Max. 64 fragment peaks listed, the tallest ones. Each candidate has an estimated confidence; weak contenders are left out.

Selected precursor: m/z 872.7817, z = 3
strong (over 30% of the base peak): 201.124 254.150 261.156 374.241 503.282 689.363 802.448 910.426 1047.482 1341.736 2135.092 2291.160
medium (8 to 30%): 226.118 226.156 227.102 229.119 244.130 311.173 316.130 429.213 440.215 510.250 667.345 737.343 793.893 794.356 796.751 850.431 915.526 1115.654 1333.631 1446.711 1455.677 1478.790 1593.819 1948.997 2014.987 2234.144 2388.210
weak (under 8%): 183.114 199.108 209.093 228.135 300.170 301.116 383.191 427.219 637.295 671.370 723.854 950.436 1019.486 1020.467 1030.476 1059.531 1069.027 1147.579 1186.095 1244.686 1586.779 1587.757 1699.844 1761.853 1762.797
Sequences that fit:
1. DIPGVGENLQDHPESIILWELNK: 99%
Formula: C117H182N30O38
Monoisotopic mass: 2615.3231 Da
Mass error: +0.1 ppm
Cleavages seen: 16 of 22
Order taken from the database: D1-I2, G6-E7, N8-Q10, S15-I16, N22-K23
Matched peaks:
mz,ion
199.11,PE-CO internal
201.12,a2
209.09,PE-H2O internal
227.10,PE internal
228.14,NL internal
229.12,b2
244.13,y2-NH3
254.15,PGV internal
261.16,y2
300.17,LW internal
301.12,GEN internal
311.17,PGVG internal
316.13,WE internal
374.24,y3
383.19,b4
427.22,PESI internal
429.21,LWE internal
440.22,PGVGE internal
503.28,y4
671.37,y11²⁺
689.36,y5
802.45,y6
915.53,y7
1059.53,y18-NH3²⁺
1115.65,y9
1186.10,y21-NH3²⁺
1244.69,y10
1341.74,y11
1478.79,y12
1593.82,y13
1949.00,y16
2135.09,y18
2234.14,y19
2291.16,y20
2388.21,y21

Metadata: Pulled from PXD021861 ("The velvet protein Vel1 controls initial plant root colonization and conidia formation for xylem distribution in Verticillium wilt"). Sample organism: Verticillium dahliae JR2. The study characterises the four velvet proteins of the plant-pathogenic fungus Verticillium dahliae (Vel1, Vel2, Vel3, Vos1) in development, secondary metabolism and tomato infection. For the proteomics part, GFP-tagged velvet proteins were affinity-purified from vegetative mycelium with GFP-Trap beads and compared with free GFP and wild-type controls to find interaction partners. Sample details: strain: JR2; material: mycelium; medium: potato dextrose medium; time: 72 h growth; extract: GFP-Trap affinity pull-down. The protease here was trypsin. Measurements were performed with Q Exactive HF as the instrument. The peak lists were processed by MaxQuant, which moves fragments of known charge to their 1+ m/z.